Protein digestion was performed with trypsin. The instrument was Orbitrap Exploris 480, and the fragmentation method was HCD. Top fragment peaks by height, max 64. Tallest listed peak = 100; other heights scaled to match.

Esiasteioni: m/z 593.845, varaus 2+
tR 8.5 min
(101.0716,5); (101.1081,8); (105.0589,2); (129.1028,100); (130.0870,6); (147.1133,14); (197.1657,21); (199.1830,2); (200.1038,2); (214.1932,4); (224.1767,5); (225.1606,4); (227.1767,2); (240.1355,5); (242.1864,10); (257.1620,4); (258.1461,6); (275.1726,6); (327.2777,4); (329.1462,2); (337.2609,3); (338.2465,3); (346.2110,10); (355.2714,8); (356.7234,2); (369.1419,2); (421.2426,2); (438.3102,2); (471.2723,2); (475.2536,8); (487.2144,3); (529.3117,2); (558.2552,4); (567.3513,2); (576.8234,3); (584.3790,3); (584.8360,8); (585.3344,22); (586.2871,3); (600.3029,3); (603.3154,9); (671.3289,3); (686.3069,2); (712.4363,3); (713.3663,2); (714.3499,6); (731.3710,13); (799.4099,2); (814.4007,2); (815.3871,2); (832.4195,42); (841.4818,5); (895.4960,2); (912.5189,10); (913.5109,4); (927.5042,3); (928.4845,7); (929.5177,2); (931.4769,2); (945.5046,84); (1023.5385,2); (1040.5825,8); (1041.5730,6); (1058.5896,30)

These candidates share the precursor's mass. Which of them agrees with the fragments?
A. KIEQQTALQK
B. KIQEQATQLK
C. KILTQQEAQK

Answer: C
b and y ions matched in the spectrum: 7 for A, 6 for B and 18 for C.

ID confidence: almost certain
Ions assigned:
- immonium Q, 101.07
- a1, 101.11
- y1-H2O, 129.10
- y1-NH3, 130.09
- y1, 147.11
- internal IL-CO, 199.18
- internal AQ, 200.10
- a2, 214.19
- b2-H2O, 224.18
- b2-NH3, 225.16
- internal IL, 227.18
- b2, 242.19
- y2-H2O, 257.16
- y2-NH3, 258.15
- y2, 275.17
- a3, 327.28
- internal QEA, 329.15
- b3-H2O, 337.26
- b3-NH3, 338.25
- y3, 346.21
- b3, 355.27
- b6++, 356.72
- b7++, 421.24
- b4-H2O, 438.31
- y4, 475.25
- internal TQQE, 487.21
- b5-NH3, 567.35
- b5, 584.38
- precursor-H2O++, 584.84
- precursor-NH3++, 585.33
- y5-NH3, 586.29
- y5, 603.32
- b6, 712.44
- y6-H2O, 713.37
- y6-NH3, 714.35
- y6, 731.37
- y7-NH3, 815.39
- y7, 832.42
- b7, 841.48
- b8-NH3, 895.50
- b8, 912.52
- y8-NH3, 928.48
- y8, 945.50
- b9, 1040.58
- y9, 1058.59